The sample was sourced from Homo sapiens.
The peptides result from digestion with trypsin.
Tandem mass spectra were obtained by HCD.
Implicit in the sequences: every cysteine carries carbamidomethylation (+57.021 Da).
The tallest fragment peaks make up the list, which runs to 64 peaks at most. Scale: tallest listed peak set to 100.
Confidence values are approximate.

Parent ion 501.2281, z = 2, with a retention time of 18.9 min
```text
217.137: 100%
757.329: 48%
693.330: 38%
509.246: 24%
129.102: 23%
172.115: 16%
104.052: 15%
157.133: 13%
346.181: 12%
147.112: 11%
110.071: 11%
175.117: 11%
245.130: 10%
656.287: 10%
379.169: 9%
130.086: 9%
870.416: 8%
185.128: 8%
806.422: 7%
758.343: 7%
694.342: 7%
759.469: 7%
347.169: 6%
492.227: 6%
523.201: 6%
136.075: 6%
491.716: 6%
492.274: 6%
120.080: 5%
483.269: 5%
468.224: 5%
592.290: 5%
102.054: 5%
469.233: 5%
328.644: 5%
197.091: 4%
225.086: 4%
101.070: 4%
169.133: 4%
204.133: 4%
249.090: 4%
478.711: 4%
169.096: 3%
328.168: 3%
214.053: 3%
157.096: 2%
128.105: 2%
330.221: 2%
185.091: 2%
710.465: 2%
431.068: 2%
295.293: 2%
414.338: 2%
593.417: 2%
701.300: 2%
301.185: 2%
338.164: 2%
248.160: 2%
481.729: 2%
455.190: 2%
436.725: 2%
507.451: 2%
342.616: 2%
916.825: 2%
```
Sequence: MITM(ox)YGNR
Match probability: 99%
Modifications: oxidation on M4
Molecular formula: C41H68N12O13S2
Calculated mass: 1000.4470 Da
Precursor error: -5.4 ppm
Matched intensity: 58%
Bonds covered: 6 of 7
Protein: Exportin-7 (XPO7, Q9UIA9)
Position in protein: 805-812
Species: Homo sapiens
Measured neutral mass: 1000.442 Da
Stretches of unproven order: G6-N7
Identified fragments: 217.14 is a2; 757.33 is y6; 693.33 is y6-CH4SO; 509.25 is y4; 104.05 is imm(M); 346.18 is b3; 175.12 is y1; 245.13 is b2; 656.29 is b5; 379.17 is y6++; 870.42 is y7; 347.17 is y6-CH4SO++; 492.23 is parent-H2O++; 136.08 is imm(Y); 469.23 is parent-CH4SO++; 328.64 is y5++; 249.09 is int TM(ox); 328.17 is b3-H2O